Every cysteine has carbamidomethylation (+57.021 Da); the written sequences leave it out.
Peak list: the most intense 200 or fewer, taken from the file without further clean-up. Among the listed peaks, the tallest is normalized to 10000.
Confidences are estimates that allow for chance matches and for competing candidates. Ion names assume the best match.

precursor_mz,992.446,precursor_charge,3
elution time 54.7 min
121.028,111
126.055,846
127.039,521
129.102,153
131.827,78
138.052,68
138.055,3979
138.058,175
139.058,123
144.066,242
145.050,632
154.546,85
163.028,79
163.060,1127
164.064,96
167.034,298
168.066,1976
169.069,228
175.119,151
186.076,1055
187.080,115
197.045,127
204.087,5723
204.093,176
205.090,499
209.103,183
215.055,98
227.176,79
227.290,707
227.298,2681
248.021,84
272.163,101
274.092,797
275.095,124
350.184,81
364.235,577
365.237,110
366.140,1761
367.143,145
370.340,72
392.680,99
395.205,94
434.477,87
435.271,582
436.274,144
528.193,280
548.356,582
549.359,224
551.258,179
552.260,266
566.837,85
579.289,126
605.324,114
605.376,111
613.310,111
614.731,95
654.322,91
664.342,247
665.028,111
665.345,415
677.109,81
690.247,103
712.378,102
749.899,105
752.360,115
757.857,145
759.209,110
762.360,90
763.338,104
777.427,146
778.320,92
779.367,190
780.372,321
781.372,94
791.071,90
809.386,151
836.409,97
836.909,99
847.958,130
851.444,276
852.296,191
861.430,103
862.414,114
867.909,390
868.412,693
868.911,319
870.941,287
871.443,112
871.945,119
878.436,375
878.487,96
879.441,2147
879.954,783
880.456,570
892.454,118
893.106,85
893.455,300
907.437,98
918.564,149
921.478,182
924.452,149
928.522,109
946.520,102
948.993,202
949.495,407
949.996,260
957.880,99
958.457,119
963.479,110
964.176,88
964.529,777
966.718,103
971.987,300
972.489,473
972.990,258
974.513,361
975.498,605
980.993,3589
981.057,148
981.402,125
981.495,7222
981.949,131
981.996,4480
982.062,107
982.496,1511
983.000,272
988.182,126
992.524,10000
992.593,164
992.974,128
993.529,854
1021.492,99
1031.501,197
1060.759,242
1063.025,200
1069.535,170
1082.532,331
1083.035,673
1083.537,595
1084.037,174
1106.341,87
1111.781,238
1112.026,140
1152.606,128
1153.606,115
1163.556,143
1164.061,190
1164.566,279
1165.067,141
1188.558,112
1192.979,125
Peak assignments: HexNAc fragment = 138.055 | HexNAc fragment iso1 = 139.058 | HexNAc fragment = 144.066 | HexNAc-2H2O = 168.066 | HexNAc-2H2O iso1 = 169.069 | y1 = 175.119 | HexNAc-H2O = 186.076 | HexNAc-H2O iso1 = 187.080 | HexNAc = 204.087 | HexNAc iso1 = 205.090 | int. HA = 209.103 | b3 = 364.235 | b3 iso1 = 365.237 | HexHexNAc = 366.140 | HexHexNAc iso1 = 367.143 | b4 = 435.271 | b4 iso1 = 436.274 | Hex2HexNAc = 528.193 | b5 = 548.356 | b5 iso1 = 549.359 | b6 = 605.376 | y14-NH3²⁺ = 757.857 | b8 = 777.427 | b9 = 892.454 | b9 iso1 = 893.455 | y8-H2O = 963.479 | Y1²⁺ = 980.993 | Y1²⁺ iso1 = 981.495 | Y1²⁺ iso2 = 981.996 | Y1²⁺ iso3 = 982.496 | Y2²⁺ = 1082.532 | Y2²⁺ iso1 = 1083.035 | Y2²⁺ iso2 = 1083.537 | Y2²⁺ iso3 = 1084.037 | b11 = 1152.606 | b11 iso1 = 1153.606 | Y3²⁺ = 1163.556 | Y3²⁺ iso1 = 1164.061 | Y3²⁺ iso2 = 1164.566 | Y3²⁺ iso3 = 1165.067
Potential peptides:
1) LLHALGGDDFLGM(ox)LN(HexNAc2Hex5)R as its M+1 isotope, 90%
Formula: C123H200N24O58S | Monoisotopic mass: 2973.3159 Da | Share of listed intensity explained: 50% | From protein: Prenylcysteine oxidase 1 (PCYOX1, Q9UHG3) | Residues: 182-197 | Organism: Homo sapiens | Observed mass: 2974.316 Da (M+1 peak) | Residues whose order the peaks leave open: L1-H3, G7-D8, F10-L11, G12-N15

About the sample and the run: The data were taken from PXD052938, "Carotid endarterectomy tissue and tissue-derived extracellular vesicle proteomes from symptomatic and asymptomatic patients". The sample was obtained from Homo sapiens. Protease used: trypsin. Recorded with HCD fragmentation (instrument: Orbitrap Exploris 480).